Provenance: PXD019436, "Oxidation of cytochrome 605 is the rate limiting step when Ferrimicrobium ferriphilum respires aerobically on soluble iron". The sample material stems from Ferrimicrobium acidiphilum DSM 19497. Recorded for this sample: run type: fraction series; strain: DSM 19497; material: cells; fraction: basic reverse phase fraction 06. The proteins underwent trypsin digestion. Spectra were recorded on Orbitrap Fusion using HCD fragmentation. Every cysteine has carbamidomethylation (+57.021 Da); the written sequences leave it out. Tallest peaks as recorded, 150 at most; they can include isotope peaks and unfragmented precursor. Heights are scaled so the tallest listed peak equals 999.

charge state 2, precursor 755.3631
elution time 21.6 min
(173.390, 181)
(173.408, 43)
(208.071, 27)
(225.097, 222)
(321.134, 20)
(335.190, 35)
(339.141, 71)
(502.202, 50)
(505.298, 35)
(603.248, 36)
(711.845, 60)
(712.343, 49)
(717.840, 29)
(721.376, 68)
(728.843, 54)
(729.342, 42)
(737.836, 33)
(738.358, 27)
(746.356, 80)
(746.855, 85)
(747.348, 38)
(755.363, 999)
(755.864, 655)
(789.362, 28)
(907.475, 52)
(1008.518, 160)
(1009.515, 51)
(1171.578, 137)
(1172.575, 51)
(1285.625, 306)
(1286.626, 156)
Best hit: SHNYTSVSEGLTSK [confident]
PTMs: none | Formula: C63H100N18O25 | Mass error: +0.6 ppm | Bonds covered: 8 of 13 | Taxon: Ferrimicrobium acidiphilum | Measured neutral mass: 1508.712 Da | Residues the ladder does not order: S6-V7, S8-E9, G10-L11, T12-K14
Peak annotations: 335.190 [y_3], 505.298 [y_5], 721.376 [y_7], 907.475 [y_9], 1008.518 [y_10], 1171.578 [y_11], 1285.625 [y_12], 711.845 [y_13++], 225.097 [b_2], 339.141 [b_3], 502.202 [b_4], 603.248 [b_5], 789.362 [b_7], 321.134 [b_3-H2O], 746.356 [parent-H2O++], 746.855 [parent-NH3++], 755.363 [parent++], 712.343 [y_13++ isotope], 755.864 [parent++ isotope], 1009.515 [y_10 isotope], 1172.575 [y_11 isotope], 1286.626 [y_12 isotope]